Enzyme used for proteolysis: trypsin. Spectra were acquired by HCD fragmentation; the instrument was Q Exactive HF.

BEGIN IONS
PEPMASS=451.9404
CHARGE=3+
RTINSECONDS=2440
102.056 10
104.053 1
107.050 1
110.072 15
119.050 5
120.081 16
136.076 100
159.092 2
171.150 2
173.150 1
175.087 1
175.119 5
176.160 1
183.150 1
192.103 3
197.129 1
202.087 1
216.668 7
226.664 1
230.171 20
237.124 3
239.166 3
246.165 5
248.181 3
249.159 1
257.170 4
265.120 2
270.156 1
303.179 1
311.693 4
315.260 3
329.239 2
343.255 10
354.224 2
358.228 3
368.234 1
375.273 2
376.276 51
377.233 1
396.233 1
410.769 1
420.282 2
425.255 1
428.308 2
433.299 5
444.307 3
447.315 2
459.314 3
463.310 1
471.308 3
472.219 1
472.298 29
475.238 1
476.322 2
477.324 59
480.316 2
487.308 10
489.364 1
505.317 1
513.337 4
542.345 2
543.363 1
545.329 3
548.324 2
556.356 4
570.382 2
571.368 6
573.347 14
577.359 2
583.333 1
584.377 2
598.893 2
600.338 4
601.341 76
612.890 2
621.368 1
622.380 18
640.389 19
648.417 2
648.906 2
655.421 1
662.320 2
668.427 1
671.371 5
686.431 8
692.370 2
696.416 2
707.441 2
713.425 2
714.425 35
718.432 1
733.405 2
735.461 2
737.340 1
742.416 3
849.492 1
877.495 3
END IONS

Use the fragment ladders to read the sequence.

The uncharged mass of the precursor at m/z 451.9404 (3+) is 1352.799 Da.

The y ions, taken from the C-terminus, build up from water plus a proton (19.018):
y1 376.276: +357.258 = K(+229.16)
y2 477.324: +101.048 = T
y3 640.389: +163.065 = Y
Beyond the last y ion, up to the whole peptide (MH+): 713.42 = an open gap

b ladder (N-terminus first), start = proton (1.007):
b1 343.255: +342.248 = L/I with the terminal +229.16
b2 472.298: +129.043 = E
b3 601.341: +129.043 = E
b4 714.425: +113.084 = L/I
b5 877.495: +163.070 = Y
Going from the last b ion to the whole peptide (MH+ minus water): 458.30 = a gap consistent with K(+229.16) + T

So the match is [+229.1629]-LEELYTK[+229.1629], and its mass works out to 1352.796 Da. These steps cannot tell L from I.

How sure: 0.98
Explained peaks: 102.056 = immonium E | 136.076 = immonium Y | 230.171 = intact tag | 237.124 = YT-28 internal | 239.166 = y2^2 | 265.120 = YT internal | 311.693 = y3-18^2 | 315.260 = a1 | 343.255 = b1 | 368.234 = y4-18^2 | 376.276 = y1 | 444.307 = a2 | 459.314 = y2-18 | 472.298 = b2 | 477.324 = y2 | 573.347 = a3 | 583.333 = b3-18 | 601.341 = b3 | 622.380 = y3-18 | 640.389 = y3 | 686.431 = a4 | 696.416 = b4-18 | 714.425 = b4 | 735.461 = y4-18 | 849.492 = a5 | 877.495 = b5